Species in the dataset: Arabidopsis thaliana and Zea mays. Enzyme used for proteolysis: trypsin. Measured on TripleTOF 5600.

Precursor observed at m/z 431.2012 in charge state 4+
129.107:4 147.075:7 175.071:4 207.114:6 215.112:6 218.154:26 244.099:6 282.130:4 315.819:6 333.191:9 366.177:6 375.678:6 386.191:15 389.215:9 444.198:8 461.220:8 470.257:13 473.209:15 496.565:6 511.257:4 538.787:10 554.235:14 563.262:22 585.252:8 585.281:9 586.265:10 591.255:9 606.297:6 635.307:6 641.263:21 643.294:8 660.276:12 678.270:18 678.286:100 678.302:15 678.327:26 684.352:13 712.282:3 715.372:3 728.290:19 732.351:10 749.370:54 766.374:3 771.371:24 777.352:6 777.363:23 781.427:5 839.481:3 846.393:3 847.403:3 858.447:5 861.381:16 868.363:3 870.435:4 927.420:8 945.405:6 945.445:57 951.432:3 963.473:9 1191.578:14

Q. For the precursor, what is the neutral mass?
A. 1720.776 Da, which is the difference m/z − 1.00728 multiplied by 4.

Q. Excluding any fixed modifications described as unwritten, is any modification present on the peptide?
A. No modification to report.

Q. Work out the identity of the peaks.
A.
mz,ion
218.154,y2+ +AK
333.191,y3+ +D
470.257,y4+ +H
585.252,y5+ +D
684.352,y6+ +V
771.371,y7+ +S
386.191,y7++
945.445,y9+ +SS
473.209,y9++
315.819,y9+++
496.565,y14+++
563.262,b5+
282.130,b5++
678.286,b6+ +D
777.352,b7+ +V
951.432,b9+ +SS
129.107,y1-H2O+
927.420,y9-H2O+
660.276,b6-H2O+
846.393,b8-H2O+
207.114,a2+
749.370,a7+
147.075,internal SS-CO
175.071,internal SS
847.403,b8-H2O+ 13C

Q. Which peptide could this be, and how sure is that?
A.
  SFRGDDVSSSVDHDAK: firm, 99%

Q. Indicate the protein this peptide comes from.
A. Transcription initiation factor TFIID subunit 8 (TAF8_3, A0A3L6EM75, Zea mays), residues 428 to 443; it is shared, with other genes numbering 1.

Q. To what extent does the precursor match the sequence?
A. By calculation the m/z is 431.1986, which means an error of +6.1 ppm.

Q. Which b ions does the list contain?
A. b5, b6, b7 and b9.